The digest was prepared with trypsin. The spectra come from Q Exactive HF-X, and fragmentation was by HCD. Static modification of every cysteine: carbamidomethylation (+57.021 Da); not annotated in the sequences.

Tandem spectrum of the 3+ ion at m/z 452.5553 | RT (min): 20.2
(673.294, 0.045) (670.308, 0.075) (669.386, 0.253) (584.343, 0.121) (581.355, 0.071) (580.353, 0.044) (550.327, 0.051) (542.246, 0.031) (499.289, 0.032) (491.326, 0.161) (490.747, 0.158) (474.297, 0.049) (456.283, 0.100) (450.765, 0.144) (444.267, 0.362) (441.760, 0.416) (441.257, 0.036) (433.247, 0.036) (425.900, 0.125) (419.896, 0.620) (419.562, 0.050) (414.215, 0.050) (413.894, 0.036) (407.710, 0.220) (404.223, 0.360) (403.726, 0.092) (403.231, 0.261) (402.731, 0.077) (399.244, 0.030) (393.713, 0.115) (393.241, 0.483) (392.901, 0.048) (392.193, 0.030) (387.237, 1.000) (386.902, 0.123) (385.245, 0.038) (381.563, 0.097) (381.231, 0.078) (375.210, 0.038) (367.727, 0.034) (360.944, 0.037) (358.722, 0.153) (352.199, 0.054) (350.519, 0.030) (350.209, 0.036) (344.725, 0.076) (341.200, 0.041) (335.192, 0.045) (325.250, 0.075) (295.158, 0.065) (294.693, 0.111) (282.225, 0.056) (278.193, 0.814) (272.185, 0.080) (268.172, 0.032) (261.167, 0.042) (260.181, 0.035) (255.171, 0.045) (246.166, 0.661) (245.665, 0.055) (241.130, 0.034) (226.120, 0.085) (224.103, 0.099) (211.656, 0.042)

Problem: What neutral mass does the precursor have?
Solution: Applying (m/z − 1.00728) × 3 yields 1354.644 Da.

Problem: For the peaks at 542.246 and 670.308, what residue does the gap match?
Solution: Measured gap 128.062 versus residue mass 128.059: a match to glutamine (Q).

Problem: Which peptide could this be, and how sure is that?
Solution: R[+6.0201]R[+6.0201]PS[+79.9663]PQPS[+79.9663]PR[+6.0201] (0.99)

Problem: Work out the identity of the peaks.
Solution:
- 211.656: b3 2+
- 226.120: int. PQ
- 246.166: b4-H3PO4 2+
- 260.181: y2-H2O
- 261.167: y2-NH3
- 278.193: y2
- 294.693: b5-H3PO4 2+
- 295.158: b4 2+
- 325.250: b2
- 335.192: y6-H3PO4 2+
- 358.722: b6-H3PO4 2+
- 407.710: b6 2+
- 419.896: p-H3PO4 3+
- 444.267: y4-H3PO4
- 490.747: b8-H3PO4 2+
- 491.326: b4-H3PO4
- 542.246: y4
- 669.386: y6-H3PO4
- 670.308: y5

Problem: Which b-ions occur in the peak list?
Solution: b2, b3, b4 and b6.

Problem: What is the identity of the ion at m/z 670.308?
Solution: You are looking at y5 at m/z 670.308, which corresponds to the last 5 residues (QPSPR), charge 1+.

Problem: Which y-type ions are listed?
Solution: y2, y4 and y5.

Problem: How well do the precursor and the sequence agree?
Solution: The m/z should be 452.5542 in theory, so the error is +2.5 ppm.